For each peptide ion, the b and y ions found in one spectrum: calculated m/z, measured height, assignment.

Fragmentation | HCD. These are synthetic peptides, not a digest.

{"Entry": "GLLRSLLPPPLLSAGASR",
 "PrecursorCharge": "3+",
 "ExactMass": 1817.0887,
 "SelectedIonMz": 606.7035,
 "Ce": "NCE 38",
 "msms": [[171.11, 20, "b2"], [175.12, 110, "y1"], [262.15, 20, "y2"], [284.20, 10, "b3"], [320.71, 20, "b6^2"], [333.19, 20, "y3"], [377.25, 70, "b7^2"], [390.21, 150, "y4"], [425.78, 260, "b8^2"], [436.25, 100, "y9^2"], [440.30, 60, "b4"], [461.25, 130, "y5"], [474.31, 220, "b9^2"], [484.78, 420, "y10^2"], [522.83, 80, "b10^2"], [527.33, 70, "b5"], [533.31, 100, "y11^2"], [548.28, 450, "y6"], [640.41, 260, "b6"], [661.36, 390, "y7"], [753.50, 1000, "b7"], [774.45, 190, "y8"], [850.55, 80, "b8"], [871.50, 750, "y9"], [968.55, 380, "y10"], [1065.61, 40, "y11"], [1157.74, 50, "b11"]]}

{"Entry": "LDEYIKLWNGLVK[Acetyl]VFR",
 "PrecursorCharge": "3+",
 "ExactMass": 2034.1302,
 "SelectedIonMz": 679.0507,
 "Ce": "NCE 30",
 "msms": [[175.12, 220, "y1"], [229.12, 920, "b2"], [296.18, 100, "y4^2"], [322.19, 300, "y2"], [345.72, 260, "y5^2"], [358.16, 290, "b3"], [402.26, 40, "y6^2"], [421.26, 310, "y3"], [521.22, 260, "b4"], [531.29, 30, "b8^2"], [591.36, 910, "y4"], [616.82, 30, "b10^2"], [634.31, 50, "b5"], [690.43, 1000, "y5"], [701.42, 310, "y11^2"], [757.96, 170, "y12^2"], [762.40, 90, "b6"], [803.51, 120, "y6"], [839.50, 200, "y13^2"], [857.48, 30, "b14^2"], [860.54, 510, "y7"], [875.49, 160, "b7"], [904.02, 340, "y14^2"], [961.53, 420, "y15^2"], [974.58, 240, "y8"], [1160.66, 350, "y9"], [1232.63, 50, "b10"], [1273.74, 230, "y10"]]}

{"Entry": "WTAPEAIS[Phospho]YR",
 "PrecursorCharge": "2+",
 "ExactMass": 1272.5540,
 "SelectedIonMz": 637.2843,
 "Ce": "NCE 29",
 "msms": [[175.12, 440, "y1"], [288.13, 530, "b2"], [338.18, 380, "y2"], [359.17, 100, "b3"], [458.20, 570, "y7^2"], [493.72, 250, "y8^2"], [505.18, 140, "y3"], [689.30, 220, "y5"], [915.40, 1000, "y7"], [986.43, 610, "y8"], [1087.48, 170, "y9"]]}

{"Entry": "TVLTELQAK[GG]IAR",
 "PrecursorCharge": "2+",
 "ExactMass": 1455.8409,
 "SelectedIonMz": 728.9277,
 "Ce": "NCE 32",
 "msms": [[175.12, 320, "y1"], [201.12, 830, "b2"], [246.16, 190, "y2"], [314.21, 200, "b3"], [359.24, 170, "y3"], [415.26, 110, "b4"], [457.28, 70, "y7^2"], [544.30, 60, "b5"], [572.33, 90, "y9^2"], [601.38, 200, "y4"], [628.87, 130, "y10^2"], [672.42, 580, "y5"], [800.47, 790, "y6"], [913.56, 830, "y7"], [1042.60, 790, "y8"], [1143.65, 1000, "y9"], [1256.73, 600, "y10"]]}

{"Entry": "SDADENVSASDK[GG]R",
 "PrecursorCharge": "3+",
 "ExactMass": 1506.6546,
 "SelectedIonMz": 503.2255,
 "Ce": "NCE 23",
 "msms": [[175.12, 20, "y1"], [203.07, 500, "b2"], [209.13, 40, "y2^2"], [274.10, 90, "b3"], [310.16, 70, "y4^2"], [345.68, 60, "y5^2"], [389.13, 60, "b4"], [389.20, 190, "y6^2"], [417.26, 70, "y2"], [438.73, 30, "y7^2"], [495.75, 50, "y8^2"], [518.17, 40, "b5"], [532.28, 100, "y3"], [560.27, 100, "y9^2"], [617.79, 290, "y10^2"], [619.32, 380, "y4"], [632.22, 250, "b6"], [653.31, 1000, "y11^2"], [690.35, 370, "y5"], [710.82, 160, "y12^2"], [731.28, 130, "b7"], [777.38, 610, "y6"], [818.32, 30, "b8"], [876.45, 60, "y7"], [889.35, 20, "b9"], [990.50, 30, "y8"]]}

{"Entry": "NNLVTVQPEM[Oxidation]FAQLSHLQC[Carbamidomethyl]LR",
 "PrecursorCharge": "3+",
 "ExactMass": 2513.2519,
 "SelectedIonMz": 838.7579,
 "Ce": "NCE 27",
 "msms": [[175.12, 57, "y1"], [229.09, 743, "b2"], [342.18, 1000, "b3"], [441.25, 214, "b4"], [448.23, 43, "y3"], [542.29, 86, "b5"], [576.29, 57, "y4"], [641.36, 43, "b6"], [689.38, 57, "y5"], [760.38, 29, "y12^2"], [769.42, 14, "b7"], [824.90, 14, "y13^2"], [826.44, 57, "y6"], [873.43, 857, "y14^2"], [913.47, 100, "y7"], [937.46, 286, "y15^2"], [986.99, 229, "y16^2"], [1026.55, 86, "y8"], [1037.51, 829, "y17^2"], [1087.05, 514, "y18^2"], [1143.59, 100, "y19^2"], [1154.61, 29, "y9"], [1200.61, 14, "y20^2"], [1225.65, 43, "y10"], [1372.72, 29, "y11"], [1745.85, 71, "y14"]]}

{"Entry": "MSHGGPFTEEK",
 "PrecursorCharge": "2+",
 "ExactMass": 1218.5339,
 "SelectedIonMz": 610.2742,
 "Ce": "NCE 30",
 "msms": [[147.11, 181, "y1"], [219.08, 14, "b2"], [276.16, 139, "y2"], [356.14, 111, "b3"], [405.20, 42, "y3"], [413.16, 56, "b4"], [470.18, 56, "b5"], [501.24, 1000, "y9^2"], [506.25, 83, "y4"], [544.75, 208, "y10^2"], [714.30, 14, "b7"], [750.37, 97, "y6"], [807.39, 153, "y7"], [864.41, 486, "y8"], [944.39, 69, "b9"], [1001.47, 69, "y9"], [1073.44, 69, "b10"], [1088.50, 56, "y10"]]}